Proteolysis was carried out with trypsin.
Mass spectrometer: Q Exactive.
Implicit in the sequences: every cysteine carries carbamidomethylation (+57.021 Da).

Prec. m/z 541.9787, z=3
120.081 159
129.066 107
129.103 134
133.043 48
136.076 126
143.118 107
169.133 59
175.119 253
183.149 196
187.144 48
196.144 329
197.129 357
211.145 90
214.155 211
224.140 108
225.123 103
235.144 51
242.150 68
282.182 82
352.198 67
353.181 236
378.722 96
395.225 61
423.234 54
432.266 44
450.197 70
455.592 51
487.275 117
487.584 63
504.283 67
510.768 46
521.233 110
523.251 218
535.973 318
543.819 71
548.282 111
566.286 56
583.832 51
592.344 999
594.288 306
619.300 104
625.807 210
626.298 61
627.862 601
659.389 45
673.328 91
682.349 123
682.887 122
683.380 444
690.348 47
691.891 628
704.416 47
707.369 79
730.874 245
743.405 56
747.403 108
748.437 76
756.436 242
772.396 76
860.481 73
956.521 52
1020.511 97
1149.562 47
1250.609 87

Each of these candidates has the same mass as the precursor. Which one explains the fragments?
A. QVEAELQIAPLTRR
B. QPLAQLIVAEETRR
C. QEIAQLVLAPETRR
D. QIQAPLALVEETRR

Pick D, QIQAPLALVEETRR. Ion types: b and y; matched: 3 for A, 6 for B, 4 for C and 10 for D.

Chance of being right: 0.99
Fragment ions: 592.344 (y10^2+), 691.891 (y12^2+), 627.862 (y11^2+), 683.380 (y12-NH3^2+), 535.973 (prec-H2O^3+), 175.119 (y1), 353.181 (b3-NH3), 214.155 (a2), 183.149 (int(PL-CO)), 682.887 (y12-H2O^2+), 487.275 (y8^2+), 224.140 (b2-H2O), 225.123 (b2-NH3), 673.328 (y5-NH3), 211.145 (int(PL)), 282.182 (int(APL)), 748.437 (y13^2+), 772.396 (y6-NH3), 543.819 (y9^2+), 242.150 (b2), 352.198 (b3-H2O), 423.234 (b4-H2O), 956.521 (y8-NH3), 583.832 (y10-NH3^2+), 690.348 (y5), 432.266 (y3)